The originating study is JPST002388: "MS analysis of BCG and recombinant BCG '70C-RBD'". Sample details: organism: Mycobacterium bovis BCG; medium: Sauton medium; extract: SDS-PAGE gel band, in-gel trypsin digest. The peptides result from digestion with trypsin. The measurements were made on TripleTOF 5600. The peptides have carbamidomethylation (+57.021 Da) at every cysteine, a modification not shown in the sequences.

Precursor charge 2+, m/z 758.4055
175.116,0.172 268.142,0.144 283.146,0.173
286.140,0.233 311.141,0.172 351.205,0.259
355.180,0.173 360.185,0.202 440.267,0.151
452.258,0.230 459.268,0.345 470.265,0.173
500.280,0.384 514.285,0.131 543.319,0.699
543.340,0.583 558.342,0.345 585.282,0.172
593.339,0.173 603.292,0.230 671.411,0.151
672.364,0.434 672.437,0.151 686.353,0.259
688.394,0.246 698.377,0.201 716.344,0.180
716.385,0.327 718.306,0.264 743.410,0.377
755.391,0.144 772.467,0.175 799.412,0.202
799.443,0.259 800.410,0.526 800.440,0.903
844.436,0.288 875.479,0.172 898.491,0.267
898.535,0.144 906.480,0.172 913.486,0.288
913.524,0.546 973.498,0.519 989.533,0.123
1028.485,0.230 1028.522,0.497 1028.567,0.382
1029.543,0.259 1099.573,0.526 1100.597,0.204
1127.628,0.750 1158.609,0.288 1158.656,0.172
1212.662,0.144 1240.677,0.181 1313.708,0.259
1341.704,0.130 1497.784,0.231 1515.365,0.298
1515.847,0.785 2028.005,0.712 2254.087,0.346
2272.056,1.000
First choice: TTTLADLGAEPSAIR
P(correct): 0.99
Modified residues: none
Chemical formula: C64H110N18O24
Theoretical neutral mass: 1514.7940 Da
Error: +1.6 ppm
Explained intensity: 35%
Cleavages seen: 10 of 14
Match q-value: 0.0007
Residues the ladder does not order: P11-I14
Matched peaks:
800.440 y8
543.319 y5
913.524 y9
1099.573 y11
973.498 b10
1028.522 y10
672.364 y6
743.410 y7
716.385 b7
844.436 b9
1313.708 y13
286.140 b3-H2O
603.292 b6
698.377 b7-H2O
470.265 b5-H2O
175.116 y1
585.282 b6-H2O
755.391 b8-H2O
1212.662 y12
1341.704 b14